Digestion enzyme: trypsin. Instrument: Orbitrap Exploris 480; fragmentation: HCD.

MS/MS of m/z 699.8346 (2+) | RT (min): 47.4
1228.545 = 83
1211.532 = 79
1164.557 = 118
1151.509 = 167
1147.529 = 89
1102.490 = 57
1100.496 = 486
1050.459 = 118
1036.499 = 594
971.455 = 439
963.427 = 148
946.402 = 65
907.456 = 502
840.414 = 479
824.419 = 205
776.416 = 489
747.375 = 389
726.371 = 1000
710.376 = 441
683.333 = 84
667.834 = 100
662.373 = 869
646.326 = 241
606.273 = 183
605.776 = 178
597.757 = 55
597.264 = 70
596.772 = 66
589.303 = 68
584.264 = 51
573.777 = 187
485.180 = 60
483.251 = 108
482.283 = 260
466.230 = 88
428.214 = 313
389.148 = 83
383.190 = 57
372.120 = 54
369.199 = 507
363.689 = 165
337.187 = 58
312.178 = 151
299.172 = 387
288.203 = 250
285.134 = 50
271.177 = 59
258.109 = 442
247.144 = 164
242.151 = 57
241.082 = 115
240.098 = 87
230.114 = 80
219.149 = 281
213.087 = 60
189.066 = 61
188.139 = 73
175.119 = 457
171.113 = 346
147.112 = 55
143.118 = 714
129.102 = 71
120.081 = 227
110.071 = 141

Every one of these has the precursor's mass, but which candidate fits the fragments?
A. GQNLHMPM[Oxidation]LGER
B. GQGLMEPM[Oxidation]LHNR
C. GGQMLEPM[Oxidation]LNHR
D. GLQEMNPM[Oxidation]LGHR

Selected: D, GLQEMNPM[Oxidation]LGHR.

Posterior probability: 90%
Runners-up: GLQEM[Oxidation]NPMLGHR, 5%
Peak annotations (first sequence): 110.071 (imm. H) | 143.118 (a2+) | 171.113 (b2+) | 175.119 (y1+) | 230.114 (int(QE-CO)) | 240.098 (int(QE-H2O)) | 242.151 (int(LQ)) | 258.109 (int(QE)) | 271.177 (a3+) | 299.172 (b3+) | 312.178 (y2+) | 363.689 (y6++) | 369.199 (y3+) | 389.148 (int(QEM)) | 428.214 (b4+) | 482.283 (y4+) | 605.776 (y10-H2O++) | 606.273 (y10-NH3++) | 662.373 (y6-CH4SO+) | 667.834 (parent-CH4SO++) | 726.371 (y6+) | 776.416 (y7-CH4SO+) | 840.414 (y7+) | 907.456 (y8-CH4SO+) | 971.455 (y8+) | 1036.499 (y9-CH4SO+) | 1100.496 (y9+) | 1164.557 (y10-CH4SO+) | 1211.532 (y10-NH3+) | 1228.545 (y10+)